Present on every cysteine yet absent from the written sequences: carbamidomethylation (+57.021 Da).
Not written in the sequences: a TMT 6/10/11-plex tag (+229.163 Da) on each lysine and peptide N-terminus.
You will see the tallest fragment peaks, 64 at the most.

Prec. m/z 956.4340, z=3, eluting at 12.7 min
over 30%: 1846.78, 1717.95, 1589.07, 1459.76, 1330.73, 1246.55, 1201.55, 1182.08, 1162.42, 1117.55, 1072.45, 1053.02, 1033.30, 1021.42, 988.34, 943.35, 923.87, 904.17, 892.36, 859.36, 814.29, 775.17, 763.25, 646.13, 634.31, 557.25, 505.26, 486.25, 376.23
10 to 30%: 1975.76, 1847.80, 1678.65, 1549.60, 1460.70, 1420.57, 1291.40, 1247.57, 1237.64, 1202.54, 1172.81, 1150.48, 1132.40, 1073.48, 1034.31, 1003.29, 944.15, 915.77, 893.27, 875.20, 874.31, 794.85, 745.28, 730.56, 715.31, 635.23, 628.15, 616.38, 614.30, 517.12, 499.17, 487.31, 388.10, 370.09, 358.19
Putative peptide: QGAAGTVEEEEEEEEEEEEEK (almost certain, 99%)
Formula: C111[13C]8H185N25[15N]2O54
Intensity explained: 74%
Bonds covered: 19 of 20
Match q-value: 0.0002
Neutral mass: 2866.280 Da
Fragment annotation:
376.23 y(1) +K
505.26 y(2) +E
634.31 y(3) +E
763.25 y(4) +E
892.36 y(5) +E
1021.42 y(6) +E
1150.48 y(7) +E
358.19 b(1) +Q
486.25 b(3) +GA
557.25 b(4) +A
614.30 b(5) +G
715.31 b(6) +T
814.29 b(7) +V
943.35 b(8) +E
1072.45 b(9) +E
1201.55 b(10) +E
1330.73 b(11) +E
1459.76 b(12) +E
730.56 b(12) 2+
794.85 b(13) 2+ +E
859.36 b(14) 2+ +E
1846.78 b(15) +E
923.87 b(15) 2+
1975.76 b(16) +E
988.34 b(16) 2+
1053.02 b(17) 2+ +E
1117.55 b(18) 2+ +E
1182.08 b(19) 2+ +E
1246.55 b(20) 2+ +E
616.38 y(3)-H2O
745.28 y(4)-H2O
874.31 y(5)-H2O
1132.40 y(7)-H2O
1237.64 b(20)-H2O 2+
487.31 b(3) iso1
635.23 y(3) iso1
875.20 y(5)-H2O iso1
893.27 y(5) iso1
944.15 b(8) iso1
1073.48 b(9) iso1
1202.54 b(10) iso1
1460.70 b(12) iso1
1847.80 b(15) iso1

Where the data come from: The sample derives from Mus musculus. The sample: material: liver; strain: Collaborative Cross inbred strains (mixed); mixed: 10 Collaborative Cross mice of both sexes plus pooled reference channel. Peptides were generated by digestion with trypsin. Acquired on Orbitrap Fusion Lumos with CID. Low-resolution MS/MS; allow 0.5 m/z on fragment masses.